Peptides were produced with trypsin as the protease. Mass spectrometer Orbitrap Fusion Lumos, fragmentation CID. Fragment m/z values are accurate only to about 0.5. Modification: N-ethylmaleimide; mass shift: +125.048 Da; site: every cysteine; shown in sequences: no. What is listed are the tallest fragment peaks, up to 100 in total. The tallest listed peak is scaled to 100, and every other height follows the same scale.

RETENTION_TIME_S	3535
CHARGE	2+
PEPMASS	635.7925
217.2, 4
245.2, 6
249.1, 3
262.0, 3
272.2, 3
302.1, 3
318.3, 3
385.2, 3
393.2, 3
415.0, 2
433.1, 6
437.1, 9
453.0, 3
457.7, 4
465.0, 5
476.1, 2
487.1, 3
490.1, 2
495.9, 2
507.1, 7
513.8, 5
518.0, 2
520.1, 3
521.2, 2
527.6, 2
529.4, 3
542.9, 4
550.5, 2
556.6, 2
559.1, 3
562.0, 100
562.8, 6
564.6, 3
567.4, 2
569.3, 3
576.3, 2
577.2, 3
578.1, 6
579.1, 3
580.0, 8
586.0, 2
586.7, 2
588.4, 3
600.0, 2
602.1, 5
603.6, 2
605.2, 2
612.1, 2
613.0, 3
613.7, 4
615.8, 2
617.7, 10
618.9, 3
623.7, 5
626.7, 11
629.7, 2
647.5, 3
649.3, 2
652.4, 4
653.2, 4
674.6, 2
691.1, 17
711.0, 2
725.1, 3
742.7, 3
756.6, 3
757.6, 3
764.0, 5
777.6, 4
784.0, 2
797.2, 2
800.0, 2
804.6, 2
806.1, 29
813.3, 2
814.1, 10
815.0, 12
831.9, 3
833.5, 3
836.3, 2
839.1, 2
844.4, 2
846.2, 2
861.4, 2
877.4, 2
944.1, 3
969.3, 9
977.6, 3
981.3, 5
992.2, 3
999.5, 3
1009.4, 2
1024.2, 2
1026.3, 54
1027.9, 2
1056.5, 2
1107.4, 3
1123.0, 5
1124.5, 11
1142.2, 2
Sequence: FPGYDLANMDK
Confidence: 99%
Elemental formula: C57H83N13O18S; Calculated monoisotopic mass: 1269.5700 Da; Mass error: +0.4 ppm; Explained intensity: 50%; Order not fixed by the main ion series: F1-P2, N8-M9
Annotated peaks:
- 262.0: y2
- 507.1: y4
- 578.1: y5
- 691.1: y6
- 806.1: y7
- 969.3: y8
- 1026.3: y9
- 302.1: b3
- 465.0: b4
- 580.0: b5
- 1124.5: b10
- 992.2: b9-NH3
- 437.1: a4
- 562.0: y10²⁺ or b5-H2O
- 626.7: p-H2O²⁺